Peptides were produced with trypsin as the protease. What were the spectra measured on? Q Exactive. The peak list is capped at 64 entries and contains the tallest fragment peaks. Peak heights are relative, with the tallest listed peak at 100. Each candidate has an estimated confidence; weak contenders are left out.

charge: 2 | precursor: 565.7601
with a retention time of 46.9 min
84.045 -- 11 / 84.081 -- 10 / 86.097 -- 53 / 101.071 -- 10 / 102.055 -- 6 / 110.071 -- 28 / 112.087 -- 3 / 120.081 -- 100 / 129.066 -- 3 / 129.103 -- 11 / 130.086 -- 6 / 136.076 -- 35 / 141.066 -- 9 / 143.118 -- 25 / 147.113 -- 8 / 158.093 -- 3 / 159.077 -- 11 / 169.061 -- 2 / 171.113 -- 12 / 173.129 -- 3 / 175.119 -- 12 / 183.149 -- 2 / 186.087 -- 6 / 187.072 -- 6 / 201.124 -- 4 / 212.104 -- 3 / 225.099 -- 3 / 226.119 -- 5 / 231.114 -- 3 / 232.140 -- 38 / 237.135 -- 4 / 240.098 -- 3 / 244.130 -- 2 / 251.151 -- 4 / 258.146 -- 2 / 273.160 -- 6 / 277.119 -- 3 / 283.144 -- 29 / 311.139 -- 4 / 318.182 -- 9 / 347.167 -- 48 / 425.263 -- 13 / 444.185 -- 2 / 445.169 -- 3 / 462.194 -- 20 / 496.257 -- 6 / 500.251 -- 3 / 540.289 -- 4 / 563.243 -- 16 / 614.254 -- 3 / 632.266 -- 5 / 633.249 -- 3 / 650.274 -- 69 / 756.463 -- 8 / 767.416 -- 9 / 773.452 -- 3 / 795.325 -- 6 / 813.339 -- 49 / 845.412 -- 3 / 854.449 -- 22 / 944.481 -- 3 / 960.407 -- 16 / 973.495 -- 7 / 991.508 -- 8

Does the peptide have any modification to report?
Yes, it has deamidation on N7.

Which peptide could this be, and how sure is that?
GLFYSTN(deam)DGR, probability 99%

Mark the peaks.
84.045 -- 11 ? / 84.081 -- 10 ? / 86.097 -- 53 imm. L/I / 101.071 -- 10 ? / 102.055 -- 6 ? / 110.071 -- 28 ? / 112.087 -- 3 imm. R-NH3 / 120.081 -- 100 imm. F / 129.066 -- 3 ? / 129.103 -- 11 ? / 130.086 -- 6 ? / 136.076 -- 35 imm. Y / 141.066 -- 9 ? / 143.118 -- 25 a2 / 147.113 -- 8 ? / 158.093 -- 3 y1-NH3 / 159.077 -- 11 ? / 169.061 -- 2 ? / 171.113 -- 12 b2 / 173.129 -- 3 ? / 175.119 -- 12 y1 / 183.149 -- 2 ? / 186.087 -- 6 ? / 187.072 -- 6 ? / 201.124 -- 4 ? / 212.104 -- 3 ? / 225.099 -- 3 ? / 226.119 -- 5 ? / 231.114 -- 3 ? / 232.140 -- 38 y2 / 237.135 -- 4 ? / 240.098 -- 3 ? / 244.130 -- 2 ? / 251.151 -- 4 ? / 258.146 -- 2 ? / 273.160 -- 6 ? / 277.119 -- 3 ? / 283.144 -- 29 internal-FY-CO / 311.139 -- 4 internal-FY / 318.182 -- 9 b3 / 347.167 -- 48 y3 / 425.263 -- 13 ? / 444.185 -- 2 y4-H2O / 445.169 -- 3 y4-NH3 / 462.194 -- 20 y4 / 496.257 -- 6 ? / 500.251 -- 3 ? / 540.289 -- 4 ? / 563.243 -- 16 y5 / 614.254 -- 3 ? / 632.266 -- 5 y6-H2O / 633.249 -- 3 y6-NH3 / 650.274 -- 69 y6 / 756.463 -- 8 ? / 767.416 -- 9 ? / 773.452 -- 3 ? / 795.325 -- 6 y7-H2O / 813.339 -- 49 y7 / 845.412 -- 3 ? / 854.449 -- 22 ? / 944.481 -- 3 ? / 960.407 -- 16 y8 / 973.495 -- 7 ? / 991.508 -- 8 ?

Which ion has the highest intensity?
mz=120.081; ion=imm. F; description=the immonium ion of phenylalanine

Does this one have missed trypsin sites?
No missed sites.

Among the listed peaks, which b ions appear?
b2 and b3.

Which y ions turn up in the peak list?
y1, y2, y3, y4, y5, y6, y7 and y8.